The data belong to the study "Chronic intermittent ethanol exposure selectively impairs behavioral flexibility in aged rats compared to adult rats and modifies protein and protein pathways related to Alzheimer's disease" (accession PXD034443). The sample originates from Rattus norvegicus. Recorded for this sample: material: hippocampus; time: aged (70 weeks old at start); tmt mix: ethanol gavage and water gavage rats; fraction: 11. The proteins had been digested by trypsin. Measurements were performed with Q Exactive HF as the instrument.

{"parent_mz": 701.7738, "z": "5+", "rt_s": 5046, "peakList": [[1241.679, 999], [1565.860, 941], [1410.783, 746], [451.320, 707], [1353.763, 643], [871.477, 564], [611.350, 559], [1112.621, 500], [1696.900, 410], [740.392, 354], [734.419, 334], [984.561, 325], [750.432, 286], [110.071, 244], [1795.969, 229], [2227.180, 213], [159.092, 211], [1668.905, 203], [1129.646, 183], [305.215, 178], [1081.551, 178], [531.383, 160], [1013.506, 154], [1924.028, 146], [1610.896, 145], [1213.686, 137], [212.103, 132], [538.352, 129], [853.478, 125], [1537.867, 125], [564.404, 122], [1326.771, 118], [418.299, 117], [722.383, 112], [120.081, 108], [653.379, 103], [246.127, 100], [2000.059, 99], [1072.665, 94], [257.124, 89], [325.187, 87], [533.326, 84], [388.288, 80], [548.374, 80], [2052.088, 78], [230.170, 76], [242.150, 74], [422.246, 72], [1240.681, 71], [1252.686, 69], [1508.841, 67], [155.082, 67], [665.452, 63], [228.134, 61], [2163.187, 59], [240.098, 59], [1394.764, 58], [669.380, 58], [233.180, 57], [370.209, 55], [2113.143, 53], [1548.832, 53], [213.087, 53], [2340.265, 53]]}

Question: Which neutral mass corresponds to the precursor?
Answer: 3503.833 Da; that is (m/z − 1.00728) times 5.

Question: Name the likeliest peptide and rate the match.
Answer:
* (tmtpro)-GMQIHIQQIGPGMVQQIQTVC(cam)IEC(cam)K(tmtpro) [high]

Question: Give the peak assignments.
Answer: 110.071 is Imm-H, 155.082 is internal GP, 212.103 is internal GPG, 228.134 is internal VQ, 242.150 is internal QI, 257.124 is internal QQ, 305.215 is intact tag, 325.187 is internal IGPG, 370.209 is internal IQQ, 451.320 is y1, 611.350 is y2, 722.383 is y3-18, 734.419 is b4, 740.392 is y3, 853.478 is y4, 871.477 is b5, 984.561 is b6, 1013.506 is y5, 1112.621 is b7, 1240.681 is b8, 1353.763 is b9, 1410.783 is b10